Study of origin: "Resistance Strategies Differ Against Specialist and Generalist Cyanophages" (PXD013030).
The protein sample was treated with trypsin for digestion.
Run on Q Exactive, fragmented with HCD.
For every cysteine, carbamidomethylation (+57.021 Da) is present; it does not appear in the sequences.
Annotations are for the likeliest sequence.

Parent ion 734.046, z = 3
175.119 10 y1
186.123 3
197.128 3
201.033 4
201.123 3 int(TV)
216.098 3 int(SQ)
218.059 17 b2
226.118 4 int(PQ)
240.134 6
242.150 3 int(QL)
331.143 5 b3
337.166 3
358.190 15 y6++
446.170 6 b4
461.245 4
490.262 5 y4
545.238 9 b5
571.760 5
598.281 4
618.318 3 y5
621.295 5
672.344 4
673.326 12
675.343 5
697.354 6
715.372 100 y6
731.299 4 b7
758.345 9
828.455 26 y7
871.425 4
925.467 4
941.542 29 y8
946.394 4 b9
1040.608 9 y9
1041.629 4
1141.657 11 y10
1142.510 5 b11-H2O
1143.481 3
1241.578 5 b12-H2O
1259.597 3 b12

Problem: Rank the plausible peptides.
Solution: GCLDVDASQLTVLLPQSLDR
Chance of being right: 0.99

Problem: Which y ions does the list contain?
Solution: y1, y4, y5, y6, y7, y8, y9 and y10.

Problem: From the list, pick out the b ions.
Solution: b2, b3, b4, b5, b7, b9 and b12.

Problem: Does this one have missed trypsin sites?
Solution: None were missed.

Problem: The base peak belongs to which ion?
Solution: The signal at m/z 715.372 is annotated y6: the last 6 residues (PQSLDR), charge 1+.